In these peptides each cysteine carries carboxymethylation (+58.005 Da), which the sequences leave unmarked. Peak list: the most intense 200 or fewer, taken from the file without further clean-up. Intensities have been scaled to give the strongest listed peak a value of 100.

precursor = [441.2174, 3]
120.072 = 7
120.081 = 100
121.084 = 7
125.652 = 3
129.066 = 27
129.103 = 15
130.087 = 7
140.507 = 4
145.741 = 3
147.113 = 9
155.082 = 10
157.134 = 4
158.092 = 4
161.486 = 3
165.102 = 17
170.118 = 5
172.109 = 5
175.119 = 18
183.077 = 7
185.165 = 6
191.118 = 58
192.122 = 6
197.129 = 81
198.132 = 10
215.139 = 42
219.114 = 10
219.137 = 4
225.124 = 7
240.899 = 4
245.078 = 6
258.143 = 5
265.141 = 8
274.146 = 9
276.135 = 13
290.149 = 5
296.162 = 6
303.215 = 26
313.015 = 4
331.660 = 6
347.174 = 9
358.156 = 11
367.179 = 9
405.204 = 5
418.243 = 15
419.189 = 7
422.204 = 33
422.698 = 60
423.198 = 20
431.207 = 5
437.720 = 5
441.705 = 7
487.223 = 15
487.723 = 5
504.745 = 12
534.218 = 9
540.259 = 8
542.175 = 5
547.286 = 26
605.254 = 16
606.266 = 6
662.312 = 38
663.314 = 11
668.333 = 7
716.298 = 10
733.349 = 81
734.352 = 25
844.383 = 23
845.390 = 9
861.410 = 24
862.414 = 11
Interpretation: EIAFQADEDRK
Confidence: 99%
Chemical formula: C56H88N16O21 | Error: -0.5 ppm | Cleavages seen: 9 of 10 | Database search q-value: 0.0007 | Neutral mass: 1320.630 Da | Order not fixed by the main ion series: E1-I2
Ions assigned: 120.081 imm F | 121.084 imm F isotope | 129.103 y1-18 | 130.087 y1-17 | 147.113 y1 | 191.118 internal-AF-28 | 192.122 internal-AF-28 isotope | 215.139 a2 | 219.114 internal-AF | 225.124 b2-18 | 245.078 internal-DE | 265.141 y4-18^2 | 274.146 y4^2 | 276.135 internal-FQ | 296.162 b3-18 | 303.215 y2 | 331.660 y5^2 | 347.174 internal-AFQ | 367.179 y6^2 | 418.243 y3 | 422.204 y7-18^2 | 422.698 y7-17^2 | 423.198 y7-17^2 isotope | 431.207 y7^2 | 504.745 y8^2 | 540.259 y9^2 | 547.286 y4 | 662.312 y5 | 663.314 y5 isotope | 733.349 y6 | 734.352 y6 isotope | 844.383 y7-17 | 845.390 y7-17 isotope | 861.410 y7 | 862.414 y7 isotope

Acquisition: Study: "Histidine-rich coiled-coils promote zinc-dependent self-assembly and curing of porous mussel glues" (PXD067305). Sample from Mytilus edulis. Protease for the digest: trypsin. MS/MS acquired on Orbitrap Fusion.